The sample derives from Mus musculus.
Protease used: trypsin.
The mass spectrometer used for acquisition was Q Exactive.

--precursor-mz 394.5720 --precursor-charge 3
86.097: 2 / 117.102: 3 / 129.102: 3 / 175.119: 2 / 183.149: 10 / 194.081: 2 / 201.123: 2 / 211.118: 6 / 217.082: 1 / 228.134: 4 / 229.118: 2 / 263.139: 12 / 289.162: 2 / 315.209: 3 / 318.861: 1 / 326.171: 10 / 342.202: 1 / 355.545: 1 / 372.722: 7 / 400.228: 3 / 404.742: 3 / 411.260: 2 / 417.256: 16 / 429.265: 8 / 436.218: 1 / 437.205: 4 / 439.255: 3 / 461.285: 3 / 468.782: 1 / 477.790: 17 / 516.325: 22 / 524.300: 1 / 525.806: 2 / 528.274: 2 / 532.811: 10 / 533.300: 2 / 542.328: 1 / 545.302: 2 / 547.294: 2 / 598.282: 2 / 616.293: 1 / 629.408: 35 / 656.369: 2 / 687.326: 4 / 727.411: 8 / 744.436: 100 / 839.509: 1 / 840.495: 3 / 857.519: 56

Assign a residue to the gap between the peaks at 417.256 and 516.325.
The gap amounts to 99.069; the matching residue is valine (V) at residue mass 99.068.

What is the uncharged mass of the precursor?
Applying (m/z − 1.00728) × 3 yields 1180.694 Da.

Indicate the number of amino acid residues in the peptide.
10 residues.

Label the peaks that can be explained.
- L/I immonium, 86.10
- y1, 175.12
- int LD-CO, 201.12
- b2, 228.13
- int LD, 229.12
- y2, 289.16
- y5^2+, 315.21
- y8^3+, 318.86
- int PLD, 326.17
- int LDL, 342.20
- y6^2+, 372.72
- y3-NH3, 400.23
- y3, 417.26
- y7^2+, 429.27
- int PLDL, 439.26
- y8-H2O^2+, 468.78
- y8^2+, 477.79
- y4, 516.33
- y9-H2O^2+, 532.81
- y5, 629.41
- y6-NH3, 727.41
- y6, 744.44
- y7-H2O, 839.51
- y7-NH3, 840.50
- y7, 857.52

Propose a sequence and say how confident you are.
VQPLDLVKNR
Posterior probability: 99%
Runners-up: none